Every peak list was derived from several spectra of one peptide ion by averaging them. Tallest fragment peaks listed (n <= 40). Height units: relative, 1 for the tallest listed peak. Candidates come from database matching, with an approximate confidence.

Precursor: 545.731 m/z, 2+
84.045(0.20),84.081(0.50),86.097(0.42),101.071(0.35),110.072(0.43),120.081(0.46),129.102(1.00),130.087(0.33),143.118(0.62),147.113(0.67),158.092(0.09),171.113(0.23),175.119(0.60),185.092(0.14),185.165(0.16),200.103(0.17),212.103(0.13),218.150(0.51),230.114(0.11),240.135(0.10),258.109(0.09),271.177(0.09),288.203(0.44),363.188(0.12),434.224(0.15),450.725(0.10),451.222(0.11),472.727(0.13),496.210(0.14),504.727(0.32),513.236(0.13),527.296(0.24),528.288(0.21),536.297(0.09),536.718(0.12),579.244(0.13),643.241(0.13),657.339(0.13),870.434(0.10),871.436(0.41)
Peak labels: 84.05: immonium Q-17, 84.08: immonium K-17, 101.07: a1, 120.08: immonium F, 129.10: y1-18, 130.09: y1-17, 147.11: y1, 212.10: b2-18, 230.11: b2, 496.21: y4, 536.72: parent-18^2, 579.24: y5-64, 643.24: y5
Shortlist:
* QTAFM[Oxidation]DSM[Oxidation]K, almost certain
Mods: oxidation on M5 and oxidation on M8
Formula: C44H71N11O17S2
Protein: Peptidase B (pepB, P37095)
Taxon: Escherichia coli

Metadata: Organism of origin: Escherichia coli. Ions fragmented via HCD.